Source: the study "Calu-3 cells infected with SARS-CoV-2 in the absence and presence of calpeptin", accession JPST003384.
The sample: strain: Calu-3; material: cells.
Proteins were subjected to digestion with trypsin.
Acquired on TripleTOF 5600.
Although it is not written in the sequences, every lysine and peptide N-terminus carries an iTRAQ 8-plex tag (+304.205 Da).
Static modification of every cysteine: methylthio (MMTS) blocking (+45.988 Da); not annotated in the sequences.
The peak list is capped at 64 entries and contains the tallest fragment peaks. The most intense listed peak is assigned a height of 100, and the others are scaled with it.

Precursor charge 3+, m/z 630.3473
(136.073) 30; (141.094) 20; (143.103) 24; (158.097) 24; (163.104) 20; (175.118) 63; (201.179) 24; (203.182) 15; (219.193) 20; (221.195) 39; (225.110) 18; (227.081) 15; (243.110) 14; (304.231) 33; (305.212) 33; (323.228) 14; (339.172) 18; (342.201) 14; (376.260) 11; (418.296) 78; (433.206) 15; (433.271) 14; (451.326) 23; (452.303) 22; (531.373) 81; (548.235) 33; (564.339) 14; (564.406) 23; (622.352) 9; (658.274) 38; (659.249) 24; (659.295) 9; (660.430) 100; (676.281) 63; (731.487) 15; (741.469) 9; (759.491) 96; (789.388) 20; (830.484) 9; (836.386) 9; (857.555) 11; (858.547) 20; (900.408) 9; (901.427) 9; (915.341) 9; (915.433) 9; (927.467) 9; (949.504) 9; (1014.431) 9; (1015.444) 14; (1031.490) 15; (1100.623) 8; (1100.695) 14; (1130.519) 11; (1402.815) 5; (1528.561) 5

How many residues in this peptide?
A total of 13 residues.

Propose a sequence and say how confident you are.
ILEVVNQIQDEER - confident, 99%

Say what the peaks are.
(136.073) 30 none; (141.094) 20 none; (143.103) 24 none; (158.097) 24 none; (163.104) 20 none; (175.118) 63 y1; (201.179) 24 none; (203.182) 15 none; (219.193) 20 none; (221.195) 39 none; (225.110) 18 none; (227.081) 15 none; (243.110) 14 internal-NQ; (304.231) 33 none; (305.212) 33 whole tag; (323.228) 14 none; (339.172) 18 none; (342.201) 14 internal-LEV; (376.260) 11 none; (418.296) 78 b1; (433.206) 15 y3; (433.271) 14 none; (451.326) 23 none; (452.303) 22 none; (531.373) 81 b2; (548.235) 33 y4; (564.339) 14 none; (564.406) 23 none; (622.352) 9 none; (658.274) 38 y5-H2O; (659.249) 24 none; (659.295) 9 none; (660.430) 100 b3; (676.281) 63 y5; (731.487) 15 none; (741.469) 9 b4-H2O; (759.491) 96 b4; (789.388) 20 y6; (830.484) 9 none; (836.386) 9 none; (857.555) 11 none; (858.547) 20 b5; (900.408) 9 y7-NH3; (901.427) 9 none; (915.341) 9 none; (915.433) 9 none; (927.467) 9 none; (949.504) 9 none; (1014.431) 9 y8-NH3; (1015.444) 14 none; (1031.490) 15 y8; (1100.623) 8 none; (1100.695) 14 none; (1130.519) 11 none; (1402.815) 5 none; (1528.561) 5 none

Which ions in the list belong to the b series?
b1, b2, b3, b4 and b5.

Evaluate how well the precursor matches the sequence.
The expected m/z is 630.3476, making the error -0.4 ppm.

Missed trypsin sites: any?
Zero.